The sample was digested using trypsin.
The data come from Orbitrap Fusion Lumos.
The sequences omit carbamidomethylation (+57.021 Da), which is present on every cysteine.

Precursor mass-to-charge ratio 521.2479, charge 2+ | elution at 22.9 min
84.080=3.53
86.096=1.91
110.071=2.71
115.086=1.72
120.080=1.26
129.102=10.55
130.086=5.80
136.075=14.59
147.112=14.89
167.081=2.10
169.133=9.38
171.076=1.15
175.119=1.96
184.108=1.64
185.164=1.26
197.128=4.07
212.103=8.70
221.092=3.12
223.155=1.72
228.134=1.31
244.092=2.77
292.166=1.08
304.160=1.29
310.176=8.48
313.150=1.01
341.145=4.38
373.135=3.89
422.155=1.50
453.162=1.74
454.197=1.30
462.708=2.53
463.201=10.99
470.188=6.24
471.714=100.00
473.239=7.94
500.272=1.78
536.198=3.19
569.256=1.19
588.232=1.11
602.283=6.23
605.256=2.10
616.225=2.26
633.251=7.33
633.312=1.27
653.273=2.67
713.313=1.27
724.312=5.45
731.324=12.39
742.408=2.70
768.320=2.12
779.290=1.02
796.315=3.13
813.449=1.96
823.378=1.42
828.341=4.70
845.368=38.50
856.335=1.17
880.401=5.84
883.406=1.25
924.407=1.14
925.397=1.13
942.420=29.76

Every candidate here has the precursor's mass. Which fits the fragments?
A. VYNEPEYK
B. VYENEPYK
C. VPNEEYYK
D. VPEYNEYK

VPNEEYYK, candidate C. Compare the matched b and y ions: 4 for A, 4 for B, 10 for C and 6 for D.

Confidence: 0.99
Explained peaks: 147.112: y1 | 310.176: y2 | 473.239: y3 | 602.283: y4 | 731.324: y5 | 845.368: y6 | 942.420: y7 | 471.714: y7(2+) | 197.128: b2 | 569.256: b5 | 129.102: y1-18 | 130.086: y1-17 | 292.166: y2-18 | 713.313: y5-18 | 828.341: y6-17 | 924.407: y7-18 | 925.397: y7-17 | 462.708: y7-18(2+) | 463.201: y7-17(2+) | 169.133: a2 | 184.108: internal PN-28 | 212.103: internal PN | 244.092: internal NE | 341.145: internal PNE | 373.135: internal NEE | 422.155: internal EEY | 470.188: internal PNEE | 536.198: internal NEEY | 633.251: internal PNEEY | 796.315: internal PNEEYY | 84.080: immonium K-17 | 136.075: immonium Y